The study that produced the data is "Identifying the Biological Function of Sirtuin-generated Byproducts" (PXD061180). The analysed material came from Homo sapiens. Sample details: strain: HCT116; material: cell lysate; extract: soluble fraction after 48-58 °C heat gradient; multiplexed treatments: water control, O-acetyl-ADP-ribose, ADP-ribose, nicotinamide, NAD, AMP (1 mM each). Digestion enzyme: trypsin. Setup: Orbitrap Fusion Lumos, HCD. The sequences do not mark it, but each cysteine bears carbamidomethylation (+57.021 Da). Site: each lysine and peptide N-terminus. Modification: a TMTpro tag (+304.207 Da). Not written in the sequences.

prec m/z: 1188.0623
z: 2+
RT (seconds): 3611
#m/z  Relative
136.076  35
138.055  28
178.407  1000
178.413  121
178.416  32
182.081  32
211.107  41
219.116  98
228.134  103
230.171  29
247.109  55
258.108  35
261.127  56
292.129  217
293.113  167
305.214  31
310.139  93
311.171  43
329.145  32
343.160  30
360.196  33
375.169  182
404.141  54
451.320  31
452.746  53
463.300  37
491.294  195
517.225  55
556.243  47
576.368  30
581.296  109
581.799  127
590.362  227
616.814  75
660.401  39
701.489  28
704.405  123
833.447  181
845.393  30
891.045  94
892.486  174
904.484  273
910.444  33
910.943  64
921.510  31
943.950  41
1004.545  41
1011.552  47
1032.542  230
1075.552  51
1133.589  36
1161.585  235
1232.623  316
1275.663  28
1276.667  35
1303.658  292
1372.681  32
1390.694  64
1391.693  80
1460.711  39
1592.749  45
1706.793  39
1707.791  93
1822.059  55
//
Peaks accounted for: 182.081 -> y1; 310.139 -> y2; 556.243 -> y4; 491.294 -> b1; 590.362 -> b2; 704.405 -> b3; 833.447 -> b4; 904.484 -> b5; 1032.542 -> b6; 1161.585 -> b7; 1232.623 -> b8; 1303.658 -> b9; 1390.694 -> b10; 1592.749 -> b12; 1706.793 -> b13; 292.129 -> y2-18; 293.113 -> y2-17; 1372.681 -> b10-18; 463.300 -> a1; 1004.545 -> a6; 1133.589 -> a7; 1275.663 -> a9; 219.116 -> int(M[Oxidation]V-28); 228.134 -> int(NI); 247.109 -> int(M[Oxidation]V); 258.108 -> int(QE); 261.127 -> int(IM[Oxidation]); 329.145 -> int(EAQ); 343.160 -> int(VNE); 360.196 -> int(IM[Oxidation]V); 375.169 -> int(NIM[Oxidation]); 404.141 -> int(SSDN); 136.076 -> imm(Y); 305.214 -> whole tag; 1276.667 -> a9+i; 1391.693 -> b10+i
Proposed sequence: WVNEAQEAASSDNIM[Oxidation]VQY
Assignment confidence: 99%
Elemental formula: C96[13C]7H156N24[15N]2O36S
Calculated mass: 2374.1072 Da
Error: +1.2 ppm
Matched intensity: 59%
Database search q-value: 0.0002
Specificity: one end was not made by the enzyme